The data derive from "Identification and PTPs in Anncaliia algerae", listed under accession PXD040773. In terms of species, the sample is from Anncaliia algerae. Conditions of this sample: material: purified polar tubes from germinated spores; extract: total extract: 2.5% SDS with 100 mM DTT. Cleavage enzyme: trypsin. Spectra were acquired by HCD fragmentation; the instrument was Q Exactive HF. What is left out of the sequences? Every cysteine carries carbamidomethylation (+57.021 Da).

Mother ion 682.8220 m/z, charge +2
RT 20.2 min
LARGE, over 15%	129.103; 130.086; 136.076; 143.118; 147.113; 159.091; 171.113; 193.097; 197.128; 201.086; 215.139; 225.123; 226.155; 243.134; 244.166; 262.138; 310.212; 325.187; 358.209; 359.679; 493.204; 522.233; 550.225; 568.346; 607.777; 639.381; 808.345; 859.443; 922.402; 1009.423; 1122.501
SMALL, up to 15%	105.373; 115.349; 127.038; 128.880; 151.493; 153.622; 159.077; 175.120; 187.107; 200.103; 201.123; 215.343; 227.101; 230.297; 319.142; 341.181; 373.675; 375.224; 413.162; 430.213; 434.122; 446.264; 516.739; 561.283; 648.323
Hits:
1. ELISNCSDALDK (prob. 99%)
Formula: C55H93N15O23S; Monoisotopic mass: 1363.6289 Da; Precursor mass error: +0.4 ppm; Intensity explained: 37%; Cleavages seen: 10 of 11; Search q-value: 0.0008; Source protein: Histidine kinase/HSP90-like ATPase domain-containing protein (H312_01324, A0A059F2Q7); Organism: Anncaliia algerae; Order not shown by the fragments: E1-L2
Fragment annotation: {"129.103": "y1-H2O", "130.086": "y1-NH3", "147.113": "y1", "215.139": "a2", "225.123": "b2-H2O", "243.134": "b2", "262.138": "y2", "375.224": "y3", "446.264": "y4", "561.283": "y5", "648.323": "y6", "808.345": "y7", "922.402": "y8", "1009.423": "y9", "1122.501": "y10"}